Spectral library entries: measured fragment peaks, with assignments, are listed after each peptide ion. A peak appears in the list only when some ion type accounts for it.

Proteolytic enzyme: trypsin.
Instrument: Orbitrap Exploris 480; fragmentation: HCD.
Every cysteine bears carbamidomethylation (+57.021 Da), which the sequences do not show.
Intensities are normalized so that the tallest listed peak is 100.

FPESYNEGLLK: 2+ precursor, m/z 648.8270
```
• 120.081, 100.0 Imm-F
• 129.102, 42.8 y1-H2O+
• 130.086, 24.5 y1-NH3+
• 136.076, 18.3 Imm-Y
• 143.118, 3.4 internal GL-CO
• 147.113, 44.8 y1+
• 159.076, 2.5 internal EG-CO
• 171.113, 2.6 internal GL
• 187.071, 3.7 internal EG
• 189.087, 9.3 internal ES-CO
• 199.071, 4.2 internal ES-H2O
• 199.108, 38.2 internal PE-CO
• 217.082, 5.4 internal ES
• 217.134, 32.9 a2+
• 227.103, 40.7 internal PE
• 242.186, 4.7 y2-H2O+
• 244.093, 5.0 internal NE
• 245.129, 21.4 b2+
• 260.197, 25.2 y2+
• 296.124, 3.0 internal PES-H2O
• 300.155, 3.4 internal EGL
• 301.114, 5.1 internal NEG
• 314.134, 11.3 internal PES
• 373.281, 4.9 y3+
• 374.171, 7.0 b3+
• 414.198, 4.1 internal NEGL
• 430.303, 20.8 y4+
• 443.191, 2.7 b4-H2O+
• 461.201, 2.5 b4+
• 541.332, 3.7 y5-H2O+
• 559.345, 14.5 y5+
• 566.287, 16.0 y10-H2O++
• 575.292, 72.9 y10++
• 591.240, 2.8 internal PESYN
• 673.387, 20.2 y6+
• 720.283, 4.8 internal PESYNE
• 836.450, 20.4 y7+
• 905.474, 3.3 y8-H2O+
• 923.482, 90.0 y8+
• 924.374, 4.3 b8+
• 1009.467, 3.4 a9+
• 1034.514, 13.1 y9-H2O+
• 1037.458, 3.5 b9+
• 1052.525, 75.6 y9+
• 1149.576, 19.8 y10+
```
Confidence: very high

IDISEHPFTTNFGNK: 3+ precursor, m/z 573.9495
```
• 110.071, 100.0 Imm-H
• 120.081, 69.6 Imm-F
• 129.102, 69.2 y1-H2O+
• 130.086, 20.1 y1-NH3+
• 147.113, 33.7 y1+
• 201.123, 60.0 a2+
• 216.098, 5.3 internal TN
• 217.082, 6.4 internal SE
• 217.135, 6.7 internal PF-CO
• 229.118, 34.4 b2+
• 235.121, 6.7 internal HP
• 244.129, 4.9 y2-NH3+
• 245.129, 4.9 internal PF
• 261.158, 10.9 y2+
• 267.109, 13.9 internal EH
• 314.208, 8.9 a3+
• 318.177, 12.1 y3+
• 336.130, 8.9 internal SEH-H2O
• 354.141, 16.7 internal SEH
• 465.246, 9.0 y4+
• 467.224, 10.2 internal ISEH
• 513.255, 5.9 y9++
• 579.289, 7.3 y5+
• 581.785, 11.4 y10++
• 680.336, 9.0 y6+
• 689.823, 11.7 y12++
• 746.362, 11.7 y13++
• 781.383, 15.4 y7+
• 803.878, 20.0 y14++
• 928.451, 13.1 y8+
• 1007.497, 4.9 y9-H2O+
• 1008.483, 11.9 y9-NH3+
• 1025.505, 88.0 y9+
```
Confidence: very high

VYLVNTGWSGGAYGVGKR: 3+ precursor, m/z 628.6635
```
• 136.076, 100.0 Imm-Y
• 159.092, 22.8 Imm-W
• 175.119, 24.6 y1+
• 185.165, 19.8 internal LV-CO
• 186.124, 3.8 internal GK
• 188.103, 5.4 internal NT-CO
• 198.087, 3.8 internal NT-H2O
• 213.160, 9.7 internal LV
• 214.119, 7.3 internal VN
• 216.098, 18.6 internal NT
• 216.113, 3.2 internal GW-CO
• 235.144, 83.1 a2+
• 244.109, 5.3 internal GW
• 249.160, 10.7 internal YL-CO
• 255.109, 3.7 internal NTG-H2O
• 263.139, 64.4 b2+
• 273.120, 7.8 internal NTG
• 277.155, 9.5 internal YL
• 315.167, 2.7 internal VNT
• 327.203, 4.7 internal LVN
• 340.199, 2.9 y6++
• 345.157, 2.5 internal TGW
• 360.236, 12.6 y3+
• 376.223, 19.1 b3+
• 432.738, 3.4 y9++
• 459.198, 3.4 internal NTGW
• 459.303, 3.3 y4+
• 476.255, 7.0 y10++
• 516.325, 21.9 y5+
• 569.293, 6.4 y11++
• 597.804, 11.4 y12++
• 639.324, 4.0 y13-H2O++
• 648.328, 14.2 y13++
• 679.389, 21.5 y6+
• 696.344, 7.4 y14-H2O++
• 696.840, 10.0 y14-NH3++
• 705.350, 20.5 y14++
• 745.879, 3.1 y15-H2O++
• 746.372, 5.7 y15-NH3++
• 750.426, 7.7 y7+
• 754.882, 12.6 y15++
• 802.421, 2.7 y16-H2O++
• 802.916, 3.2 y16-NH3++
• 807.447, 15.0 y8+
• 811.425, 9.3 y16++
• 864.468, 47.0 y9+
• 892.958, 2.7 y17++
• 933.489, 2.7 b8+
• 934.478, 3.4 y10-NH3+
• 951.500, 86.0 y10+
• 1137.580, 18.5 y11+
• 1194.601, 29.4 y12+
• 1295.649, 11.2 y13+
• 1409.693, 8.0 y14+
```
Confidence: very high

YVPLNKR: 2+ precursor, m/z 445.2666
```
• 136.076, 47.6 Imm-Y
• 158.092, 1.3 y1-NH3+
• 175.119, 12.7 y1+
• 183.149, 8.4 internal PL-CO
• 211.144, 3.3 internal PL
• 235.144, 53.4 a2+
• 243.146, 1.1 internal NK
• 263.139, 5.9 b2+
• 265.674, 1.4 y4++
• 286.187, 1.2 y2-NH3+
• 303.214, 4.7 y2+
• 314.201, 64.9 y5++
• 325.187, 2.1 internal PLN
• 400.230, 2.3 y3-NH3+
• 417.257, 15.4 y3+
• 453.282, 1.8 internal PLNK
• 530.341, 17.9 y4+
• 610.366, 6.3 y5-NH3+
• 627.393, 100.0 y5+
• 726.460, 1.1 y6+
```
Confidence: very high

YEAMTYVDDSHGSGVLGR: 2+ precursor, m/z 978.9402
```
• 110.071, 6.0 Imm-H
• 136.076, 34.1 Imm-Y
• 175.090, 5.3 internal AM-CO
• 175.119, 8.1 y1+
• 201.087, 4.7 internal EA
• 203.085, 6.4 internal AM
• 215.085, 3.1 internal MT-H2O
• 232.141, 17.3 y2+
• 233.096, 4.4 internal MT
• 265.119, 40.4 a2+
• 286.122, 9.0 internal AMT-H2O
• 293.113, 77.4 b2+
• 304.133, 11.7 internal AMT
• 328.198, 2.2 y3-NH3+
• 332.128, 3.5 internal EAM
• 345.224, 15.2 y3+
• 346.140, 2.7 b3-H2O+
• 364.150, 100.0 b3+
• 378.146, 5.7 internal MTY-H2O
• 396.159, 3.6 internal MTY
• 433.174, 3.3 internal EAMT
• 435.229, 2.2 y9++
• 444.294, 4.3 y4+
• 467.196, 8.0 a4+
• 492.745, 2.9 y10++
• 495.190, 5.6 b4+
• 501.314, 10.7 y5+
• 550.264, 4.8 y11++
• 568.244, 3.9 a5+
• 578.227, 11.8 b5-H2O+
• 588.346, 14.2 y6+
• 596.237, 10.0 b5+
• 599.795, 9.1 y12++
• 645.367, 47.9 y7+
• 681.327, 16.2 y13++
• 722.845, 3.7 y14-H2O++
• 731.849, 20.0 y14++
• 741.290, 6.0 b6-H2O+
• 759.297, 3.8 b6+
• 782.426, 26.3 y8+
• 788.365, 3.4 y15-H2O++
• 797.370, 11.6 y15++
• 823.882, 3.6 y16-H2O++
• 824.387, 5.0 y16-H2O++ isotope
• 832.888, 17.6 y16++
• 851.446, 2.5 y9-H2O+
• 869.458, 62.8 y9+
• 897.408, 3.3 y17++
• 967.463, 3.2 y10-NH3+
• 969.935, 5.1 precursor-H2O++
• 984.485, 41.3 y10+
• 1081.499, 4.0 y11-H2O+
• 1082.490, 5.1 y11-NH3+
• 1099.512, 92.1 y11+
• 1180.572, 3.4 y12-H2O+
• 1181.569, 4.1 y12-H2O+ isotope
• 1198.580, 75.7 y12+
• 1343.638, 2.6 y13-H2O+
• 1344.628, 3.9 y13-NH3+
• 1361.644, 61.5 y13+
• 1444.681, 3.6 y14-H2O+
• 1445.679, 4.4 y14-H2O+ isotope
• 1462.691, 49.8 y14+
• 1593.731, 9.9 y15+
• 1664.773, 8.9 y16+
```
Confidence: very high